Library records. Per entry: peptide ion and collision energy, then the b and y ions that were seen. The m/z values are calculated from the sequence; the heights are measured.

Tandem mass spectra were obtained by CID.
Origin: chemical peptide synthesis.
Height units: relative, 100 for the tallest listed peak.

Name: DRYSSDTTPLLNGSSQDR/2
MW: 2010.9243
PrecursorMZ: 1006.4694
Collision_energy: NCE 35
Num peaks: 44
290.146 1 y2
418.204 1 y3
435.199 1 b3
495.254 1 y9^2+
505.237 2 y4
512.223 1 b9^2+
522.231 1 b4
543.781 1 y10^2+
592.269 2 y5
594.304 1 y11^2+
609.263 12 b5
625.307 1 b11^2+
649.290 4 y6
682.328 1 b12^2+
702.342 1 y13^2+
724.290 51 b6
754.355 1 b14^2+
763.333 5 y7
789.374 1 y15^2+
797.871 1 b15^2+
825.337 3 b7
861.900 1 b16^2+
870.905 1 y16^2+
876.417 3 y8
919.414 1 b17^2+
926.385 10 b8
948.956 100 y17^2+
989.501 11 y9
1023.438 1 b9
1086.554 14 y10
1136.522 3 b10
1187.601 5 y11
1249.606 5 b11
1288.649 65 y12
1363.649 3 b12
1403.676 3 y13
1420.670 1 b13
1490.708 1 y14
1507.702 1 b14
1577.740 2 y15
1594.734 1 b15
1722.793 4 b16
1740.803 4 y16
1837.820 14 b17

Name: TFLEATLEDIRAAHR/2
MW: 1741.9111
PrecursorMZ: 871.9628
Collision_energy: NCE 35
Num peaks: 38
249.123 1 b2
312.178 2 y2
362.207 12 b3
383.215 4 y3
419.736 2 y7^2+
454.252 7 y4
484.257 2 y8^2+
491.250 4 b4
540.799 3 y9^2+
562.287 3 b5
591.323 7 y10^2+
610.353 5 y5
626.841 42 y11^2+
645.340 9 b11^2+
663.335 11 b6
680.859 4 b12^2+
691.363 6 y12^2+
716.378 4 b13^2+
723.437 100 y6
747.905 11 y13^2+
776.419 10 b7
784.907 5 b14^2+
821.439 25 y14^2+
838.464 18 y7
905.461 16 b8
967.507 4 y8
1020.488 15 b9
1080.591 3 y9
1133.573 1 b10
1181.639 3 y10
1252.676 2 y11
1289.674 9 b11
1360.711 4 b12
1381.718 1 y12
1431.748 6 b13
1494.802 1 y13
1568.807 36 b14
1641.871 1 y14

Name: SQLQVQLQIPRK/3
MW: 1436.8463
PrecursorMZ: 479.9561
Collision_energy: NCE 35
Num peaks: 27
147.113 1 y1
152.111 1 y2^2+
200.637 1 y3^2+
216.098 14 b2
257.179 1 y4^2+
303.214 1 y2
321.208 1 y5^2+
329.182 3 b3
377.750 1 y6^2+
400.267 2 y3
441.780 4 y7^2+
457.241 1 b4
491.314 9 y8^2+
513.351 1 y4
555.343 28 y9^2+
611.885 100 y10^2+
641.409 1 y5
646.378 1 b11^2+
675.914 1 y11^2+
684.367 1 b6
754.493 1 y6
797.452 1 b7
882.552 1 y7
925.510 1 b8
981.620 1 y8
1038.594 1 b9
1109.679 1 y9

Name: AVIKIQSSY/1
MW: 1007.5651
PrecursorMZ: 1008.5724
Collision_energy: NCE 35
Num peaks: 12
284.197 2 b3
356.145 1 y3
412.292 22 b4
484.204 3 y4
525.376 98 b5
597.288 7 y5
653.434 80 b6
725.383 55 y6
740.466 63 b7
827.499 100 b8
838.467 45 y7
937.535 1 y8

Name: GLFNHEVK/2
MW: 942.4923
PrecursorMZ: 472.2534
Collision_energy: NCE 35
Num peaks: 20
147.113 11 y1
171.113 10 b2
246.181 52 y2
256.645 1 y4^2+
285.145 1 b5^2+
313.666 1 y5^2+
318.181 5 b3
349.666 1 b6^2+
375.224 9 y3
387.201 100 y6^2+
399.201 1 b7^2+
432.224 2 b4
443.743 13 y7^2+
512.283 18 y4
569.283 10 b5
626.326 44 y5
698.326 91 b6
773.394 83 y6
797.394 47 b7
886.478 1 y7

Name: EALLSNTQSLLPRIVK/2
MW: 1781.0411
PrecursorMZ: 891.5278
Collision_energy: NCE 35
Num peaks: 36
314.171 5 b3
359.265 1 y3
427.255 2 b4
463.313 1 y8^2+
514.287 2 b5
515.366 4 y4
527.343 1 y9^2+
577.866 2 y10^2+
612.419 100 y5
628.330 2 b6
634.888 3 y11^2+
678.404 14 y12^2+
712.399 5 b13^2+
725.503 39 y6
729.378 3 b7
734.946 20 y13^2+
768.941 3 b14^2+
791.488 13 y14^2+
818.475 5 b15^2+
827.007 9 y15^2+
838.587 14 y7
857.436 8 b8
925.619 26 y8
944.468 4 b9
1053.678 15 y9
1057.552 9 b10
1154.726 16 y10
1170.636 12 b11
1267.689 1 b12
1268.769 14 y11
1355.801 34 y12
1423.790 2 b13
1468.885 5 y13
1536.874 4 b14
1581.969 1 y14
1635.943 9 b15

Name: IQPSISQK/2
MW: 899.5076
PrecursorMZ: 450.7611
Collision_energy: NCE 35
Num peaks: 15
147.113 1 y1
242.150 38 b2
275.171 1 y2
330.190 2 y6^2+
339.203 1 b3
362.203 1 y3
394.219 1 y7^2+
426.235 1 b4
475.287 1 y4
539.319 1 b5
562.320 1 y5
626.351 1 b6
659.372 100 y6
754.409 1 b7
787.431 1 y7

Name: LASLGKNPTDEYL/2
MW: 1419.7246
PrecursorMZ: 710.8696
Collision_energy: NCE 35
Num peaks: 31
272.160 5 b3
295.165 21 y2
385.245 5 b4
391.232 1 b8^2+
424.208 6 y3
441.756 1 b9^2+
442.266 4 b5
490.240 2 y8^2+
499.269 4 b10^2+
518.751 1 y9^2+
539.235 5 y4
563.791 40 b11^2+
570.361 18 b6
575.293 9 y10^2+
618.809 41 y11^2+
640.282 2 y5
645.322 83 b12^2+
654.328 100 y12^2+
684.404 40 b7
737.335 36 y6
781.457 2 b8
851.378 17 y7
882.504 12 b9
979.473 10 y8
997.531 22 b10
1036.495 38 y9
1126.574 58 b11
1149.579 7 y10
1236.611 9 y11
1289.637 2 b12
1307.648 1 y12

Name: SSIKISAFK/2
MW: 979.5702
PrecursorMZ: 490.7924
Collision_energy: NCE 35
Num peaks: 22
147.113 9 y1
175.071 6 b2
265.171 1 b5^2+
283.171 1 y5^2+
288.155 2 b3
294.181 13 y2
308.687 1 b6^2+
344.205 1 b7^2+
347.218 7 y6^2+
365.218 9 y3
403.760 56 y7^2+
416.250 6 b4
447.276 25 y8^2+
452.250 47 y4
529.334 18 b5
565.334 100 y5
616.366 8 b6
687.404 18 b7
693.429 86 y6
806.513 26 y7
834.472 29 b8
893.545 1 y8

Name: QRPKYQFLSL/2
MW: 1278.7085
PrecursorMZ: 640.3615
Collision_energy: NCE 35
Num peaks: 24
219.134 16 y2
285.167 71 b2
332.218 6 y3
337.193 2 b5^2+
382.220 13 b3
401.222 4 b6^2+
449.755 5 y7^2+
474.756 17 b7^2+
479.286 8 y4
498.282 1 y8^2+
510.315 43 b4
531.298 100 b8^2+
574.814 98 b9^2+
576.332 12 y9^2+
607.345 12 y5
673.378 30 b5
770.408 13 y6
801.437 52 b6
898.503 2 y7
948.505 24 b7
995.556 49 y8
1061.589 15 b8
1148.621 1 b9
1151.657 1 y9

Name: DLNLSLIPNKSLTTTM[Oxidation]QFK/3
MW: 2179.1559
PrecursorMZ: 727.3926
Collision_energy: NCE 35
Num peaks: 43
229.118 2 b2
285.141 2 y4^2+
294.181 1 y2
343.161 5 b3
386.189 2 y6^2+
422.240 2 y3
436.713 6 y7^2+
456.245 13 b4
493.255 4 y8^2+
536.771 3 y9^2+
543.277 11 b5
554.822 4 b10^2+
569.275 5 y4
598.338 9 b11^2+
600.818 6 y10^2+
654.880 18 b12^2+
656.361 15 b6
657.840 9 y11^2+
670.323 24 y5
705.404 51 b13^2+
706.366 100 y12^2+
762.908 25 y13^2+
769.445 22 b7
771.371 13 y6
806.451 5 b15^2+
819.450 36 y14^2+
862.966 89 y15^2+
866.498 2 b8
872.418 32 y7
879.969 3 b16^2+
919.508 15 y16^2+
943.998 5 b17^2+
976.530 30 y17^2+
980.541 2 b9
985.502 6 y8
1033.072 3 y18^2+
1072.534 1 y9
1108.636 1 b10
1195.668 2 b11
1200.629 1 y10
1308.752 5 b12
1409.800 1 b13
1411.725 1 y12

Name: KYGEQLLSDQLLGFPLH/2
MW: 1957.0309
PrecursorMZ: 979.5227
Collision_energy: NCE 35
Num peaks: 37
292.166 1 b2
349.187 2 b3
366.214 72 y3
460.248 3 b8^2+
478.230 8 b4
513.282 15 y4
520.282 1 y9^2+
570.303 46 y5
606.288 6 b5
638.333 1 b11^2+
683.388 27 y6
719.372 17 b6
723.385 2 b13^2+
796.472 13 y7
805.433 2 y14^2+
832.456 47 b7
845.446 4 b15^2+
901.988 5 b16^2+
915.475 15 y16^2+
919.488 13 b8
924.530 29 y8
1034.515 57 b9
1039.557 20 y9
1126.589 65 y10
1162.574 12 b10
1239.673 39 y11
1275.658 24 b11
1352.757 16 y12
1388.742 50 b12
1445.763 15 b13
1480.816 6 y13
1592.832 100 b14
1609.858 1 y14
1666.880 9 y15
1689.885 1 b15
1802.969 25 b16
1829.943 3 y16

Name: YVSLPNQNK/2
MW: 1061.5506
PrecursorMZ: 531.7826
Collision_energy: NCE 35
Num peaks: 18
261.156 1 y2
263.139 26 b2
300.659 2 y5^2+
350.171 7 b3
357.201 1 y6^2+
389.214 1 y3
400.717 3 y7^2+
450.251 1 y8^2+
463.255 7 b4
503.257 1 y4
560.308 1 b5
600.310 54 y5
674.351 1 b6
713.394 9 y6
800.426 100 y7
802.409 4 b7
899.495 1 y8
916.452 1 b8